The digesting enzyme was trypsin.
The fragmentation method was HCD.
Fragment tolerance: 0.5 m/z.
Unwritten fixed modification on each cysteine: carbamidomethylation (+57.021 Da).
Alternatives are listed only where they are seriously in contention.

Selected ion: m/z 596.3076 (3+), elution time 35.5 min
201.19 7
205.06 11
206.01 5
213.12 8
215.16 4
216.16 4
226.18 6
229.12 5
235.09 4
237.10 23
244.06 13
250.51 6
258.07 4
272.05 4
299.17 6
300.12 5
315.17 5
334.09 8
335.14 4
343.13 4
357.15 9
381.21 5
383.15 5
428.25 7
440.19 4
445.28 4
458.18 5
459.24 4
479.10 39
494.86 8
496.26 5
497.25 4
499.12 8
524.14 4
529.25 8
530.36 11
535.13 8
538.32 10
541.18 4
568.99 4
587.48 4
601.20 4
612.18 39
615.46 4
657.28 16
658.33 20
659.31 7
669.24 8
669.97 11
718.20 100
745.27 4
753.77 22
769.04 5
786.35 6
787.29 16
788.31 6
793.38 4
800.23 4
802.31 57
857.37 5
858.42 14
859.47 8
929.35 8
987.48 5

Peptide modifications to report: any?
Negative.

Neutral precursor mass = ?
First m/z − 1.00728, then × 3: 1785.901 Da.

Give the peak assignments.
y13++ 718.20
y15++ 802.31
y11++ 612.18
y13+++ 479.10
y14++ 753.77
y16++ 858.42
y10++ 538.32
y10-H2O++ or y15-H2O+++ 529.25
y15+++ or b11-H2O++ 535.13
y4+ 499.12
b10+ 987.48
y2+ 272.05
y3+ 343.13

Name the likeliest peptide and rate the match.
ALPAPDFSTSVSDRAPR, confident

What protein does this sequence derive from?
Dimodular nonribosomal peptide synthase (dhbF, P45745), residues 947 to 963.

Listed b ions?
b10.

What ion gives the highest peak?
m/z 718.20 is y13++: the last 13 residues (PDFSTSVSDRAPR), charge 2+.

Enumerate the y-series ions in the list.
y2, y3, y4, y10, y11, y13, y14, y15 and y16.